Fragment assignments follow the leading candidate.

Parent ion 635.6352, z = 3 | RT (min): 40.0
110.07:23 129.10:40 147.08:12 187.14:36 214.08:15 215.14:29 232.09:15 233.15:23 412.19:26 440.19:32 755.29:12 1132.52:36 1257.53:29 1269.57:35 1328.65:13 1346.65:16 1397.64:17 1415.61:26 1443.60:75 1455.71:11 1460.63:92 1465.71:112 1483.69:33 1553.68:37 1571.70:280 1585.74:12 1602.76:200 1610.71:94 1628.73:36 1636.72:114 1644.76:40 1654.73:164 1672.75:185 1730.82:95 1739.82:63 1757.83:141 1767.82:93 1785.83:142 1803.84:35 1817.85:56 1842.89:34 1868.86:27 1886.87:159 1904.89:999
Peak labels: imm(H) = 110.07; a2 = 147.08; b3-H2O = 214.08; y2-H2O = 215.14; b3 = 232.09; y2 = 233.15; a5 = 412.19; b5 = 440.19; b8 = 755.29; b13 = 1257.53; a14 = 1415.61; b14 = 1443.60; y13 = 1465.71; b15-H2O = 1553.68; b15 = 1571.70; y14-NH3 = 1585.74; y14 = 1602.76; a16 = 1644.76; b16-H2O = 1654.73; b16 = 1672.75; y16 = 1730.82; a17 = 1757.83; b17-H2O = 1767.82; b17 = 1785.83; y17 = 1817.85; p = 1904.89
Match: SSGAHGEEGSARMWKTLT, probability 0.99
Molecular formula: C79H125N25O28S
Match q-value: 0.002
From protein: Cytochrome c oxidase subunit 6A1, mitochondrial (COX6A1, P12074)
Protein positions: 25-42
Order not fixed by the main ion series: G6-E8, G9-M13

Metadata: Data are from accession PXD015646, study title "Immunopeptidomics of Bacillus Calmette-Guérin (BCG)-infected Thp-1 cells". Experimental condition: organism: Homo sapiens infected with Mycobacterium bovis BCG; strain: THP-1; material: macrophage-like cells (PMA-differentiated); treatment: infection with BCG-GFP; extract: HLA class I-bound peptides (W6/32 immunoprecipitation); fraction: pooled even HPLC fractions. Enzyme field: none; sample not digested. Mass spectrometer: Orbitrap Fusion Lumos.